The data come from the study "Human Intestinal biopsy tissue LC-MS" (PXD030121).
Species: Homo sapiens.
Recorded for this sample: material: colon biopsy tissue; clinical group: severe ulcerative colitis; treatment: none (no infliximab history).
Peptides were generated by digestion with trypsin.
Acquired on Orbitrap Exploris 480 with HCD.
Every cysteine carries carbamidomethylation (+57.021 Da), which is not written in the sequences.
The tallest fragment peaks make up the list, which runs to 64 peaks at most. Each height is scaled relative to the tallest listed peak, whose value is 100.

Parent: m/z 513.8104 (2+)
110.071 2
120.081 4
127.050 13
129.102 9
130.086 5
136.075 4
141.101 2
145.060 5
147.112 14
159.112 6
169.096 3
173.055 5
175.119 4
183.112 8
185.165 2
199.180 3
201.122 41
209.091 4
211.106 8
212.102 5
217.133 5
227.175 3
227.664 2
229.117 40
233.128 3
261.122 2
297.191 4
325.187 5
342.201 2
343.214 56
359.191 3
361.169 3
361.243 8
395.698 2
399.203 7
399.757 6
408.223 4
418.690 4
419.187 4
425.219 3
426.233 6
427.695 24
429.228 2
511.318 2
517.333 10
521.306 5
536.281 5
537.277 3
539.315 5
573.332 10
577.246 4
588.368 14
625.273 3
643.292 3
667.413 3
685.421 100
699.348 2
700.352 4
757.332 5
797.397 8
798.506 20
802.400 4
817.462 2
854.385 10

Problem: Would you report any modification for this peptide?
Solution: Nope.

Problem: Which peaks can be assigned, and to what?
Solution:
| m/z | ion |
|---|---|
| 129.102 | y(1)-18 |
| 130.086 | y(1)-17 |
| 141.101 | int PA-28 |
| 147.112 | y(1) |
| 169.096 | int PA |
| 201.122 | a(2) |
| 211.106 | b(2)-18 |
| 229.117 | b(2) |
| 325.187 | int PAGV |
| 342.201 | b(3) |
| 343.214 | y(7)^2 |
| 361.243 | y(3) |
| 399.757 | y(8)^2 |
| 426.233 | int PAGVT |
| 517.333 | y(5) |
| 539.315 | int PAGVTI |
| 588.368 | y(6) |
| 667.413 | y(7)-18 |
| 685.421 | y(7) |
| 798.506 | y(8) |

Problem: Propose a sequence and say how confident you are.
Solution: EVLPAGVTIK, 0.99

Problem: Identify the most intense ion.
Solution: The identity of the m/z 685.421 peak is y(7): the last 7 residues (PAGVTIK), charge 1+.

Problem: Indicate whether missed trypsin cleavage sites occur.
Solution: No missed sites.

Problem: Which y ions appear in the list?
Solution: y1, y3, y5, y6, y7 and y8.

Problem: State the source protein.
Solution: Nuclear factor of activated T-cells, cytoplasmic 2 (NFATC2, Q13469), residues 886 to 895.